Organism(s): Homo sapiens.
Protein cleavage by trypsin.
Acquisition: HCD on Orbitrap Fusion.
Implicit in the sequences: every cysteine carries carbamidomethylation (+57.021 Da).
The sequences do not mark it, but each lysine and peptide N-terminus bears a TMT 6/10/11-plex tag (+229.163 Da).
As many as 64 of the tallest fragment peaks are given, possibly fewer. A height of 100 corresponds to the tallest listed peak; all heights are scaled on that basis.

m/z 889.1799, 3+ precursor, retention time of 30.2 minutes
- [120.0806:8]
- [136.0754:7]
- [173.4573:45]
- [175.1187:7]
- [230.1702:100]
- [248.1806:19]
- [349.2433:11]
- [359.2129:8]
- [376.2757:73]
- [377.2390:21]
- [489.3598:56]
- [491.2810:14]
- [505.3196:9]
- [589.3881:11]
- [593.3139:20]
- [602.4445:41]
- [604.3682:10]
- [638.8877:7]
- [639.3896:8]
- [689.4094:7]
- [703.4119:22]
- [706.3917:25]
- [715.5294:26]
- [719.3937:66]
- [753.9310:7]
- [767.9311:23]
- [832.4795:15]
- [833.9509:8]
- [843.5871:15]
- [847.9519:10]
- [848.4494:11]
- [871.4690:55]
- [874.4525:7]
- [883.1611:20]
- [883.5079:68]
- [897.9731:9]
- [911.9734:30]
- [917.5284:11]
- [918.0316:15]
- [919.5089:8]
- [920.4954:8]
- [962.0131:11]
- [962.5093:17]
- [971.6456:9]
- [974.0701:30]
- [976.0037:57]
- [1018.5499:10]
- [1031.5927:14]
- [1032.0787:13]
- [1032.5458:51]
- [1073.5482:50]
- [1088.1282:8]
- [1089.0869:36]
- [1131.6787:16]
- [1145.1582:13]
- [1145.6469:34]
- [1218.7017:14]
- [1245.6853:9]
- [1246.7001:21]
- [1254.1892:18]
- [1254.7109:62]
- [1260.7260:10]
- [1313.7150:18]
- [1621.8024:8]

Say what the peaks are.
230.1702 (cleaved tag), 376.2757 (y1), 883.5079 (p-17^3), 719.3937 (b4), 976.0037 (b12^2), 489.3598 (y2), 1032.5458 (b13^2), 602.4445 (y3), 1089.0869 (b14^2), 974.0701 (y12^2), 911.9734 (b11^2), 715.5294 (y4), 767.9311 (b9^2), 703.4119 (b8^2), 377.2390 (b1), 1131.6787 (y7), 843.5871 (y5), 832.4795 (b5), 918.0316 (y11^2 M+1), 491.2810 (b2), 1031.5927 (y13^2), 1145.1582 (y15^2), 349.2433 (a1), 917.5284 (y11^2), 848.4494 (b10^2 M+1), 604.3682 (b3), 1260.7260 (y8), 847.9519 (b10^2), 971.6456 (y6), 919.5089 (b6), 1088.1282 (y14^2), 639.3896 (b7^2 M+1), 120.0806 (Imm-F), 638.8877 (b7^2)

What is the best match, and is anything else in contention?
FNLDISKEECQQLIIK, secure, 99%

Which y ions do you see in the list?
y1, y2, y3, y4, y5, y6, y7, y8, y11, y12, y13, y14 and y15.